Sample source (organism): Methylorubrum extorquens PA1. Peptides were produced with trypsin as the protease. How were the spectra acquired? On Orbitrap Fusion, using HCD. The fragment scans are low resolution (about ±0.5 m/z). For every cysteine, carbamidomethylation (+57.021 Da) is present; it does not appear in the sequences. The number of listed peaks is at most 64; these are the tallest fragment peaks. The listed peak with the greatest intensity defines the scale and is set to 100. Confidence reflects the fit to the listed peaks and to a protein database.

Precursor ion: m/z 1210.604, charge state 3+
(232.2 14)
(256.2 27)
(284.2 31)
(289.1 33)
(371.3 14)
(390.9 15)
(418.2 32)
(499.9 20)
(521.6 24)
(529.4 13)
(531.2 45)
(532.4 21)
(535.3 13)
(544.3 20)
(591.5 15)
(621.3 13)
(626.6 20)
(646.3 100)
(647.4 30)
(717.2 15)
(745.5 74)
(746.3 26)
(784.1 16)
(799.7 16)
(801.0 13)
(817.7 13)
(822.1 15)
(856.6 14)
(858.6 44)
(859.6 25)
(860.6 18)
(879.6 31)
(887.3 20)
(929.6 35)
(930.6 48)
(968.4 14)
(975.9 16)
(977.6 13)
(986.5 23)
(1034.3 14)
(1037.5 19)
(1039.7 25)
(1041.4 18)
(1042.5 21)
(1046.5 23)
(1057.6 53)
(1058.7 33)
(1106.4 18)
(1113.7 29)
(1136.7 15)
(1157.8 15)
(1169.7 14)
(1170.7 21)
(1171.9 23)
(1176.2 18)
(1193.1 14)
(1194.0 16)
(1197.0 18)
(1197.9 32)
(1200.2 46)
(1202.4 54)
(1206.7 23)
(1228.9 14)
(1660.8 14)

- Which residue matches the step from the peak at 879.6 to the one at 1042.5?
  Here the gap is 162.9, a match for tyrosine (Y) with its residue mass of 163.1.

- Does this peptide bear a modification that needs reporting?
  None to report.

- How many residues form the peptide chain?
  Peptide length = 31 residues.

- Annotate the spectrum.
  646.3 [y5], 745.5 [y6], 1057.6 [y9], 531.2 [y4], 858.6 [y7], 929.6 [y8], 1058.7 [y9 13C], 289.1 [y2], 418.2 [y3], 879.6 [b8], 284.2 [b3], 647.4 [y5 13C], 1113.7 [b10], 256.2 [a3], 746.3 [y6 13C], 859.6 [y7 13C], 1206.7 [y20-H2O++], 986.5 [y16++], 1170.7 [y10], 1042.5 [b9], 1157.8 [b20-H2O++], 371.3 [b4], 529.4 [y9++]

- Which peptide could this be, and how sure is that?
  LGISHEEIYASCAIDPWFLEQLQAIVDLENR
Assignment confidence: firm
Runners-up: none

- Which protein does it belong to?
  Carbamoyl phosphate synthase large chain (carB, A0AAX3WIG1), residues 501 to 531; it is shared, with other genes numbering 1.

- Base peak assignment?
  m/z 646.3 is labelled y5, which refers to the last 5 residues (DLENR), charge 1+.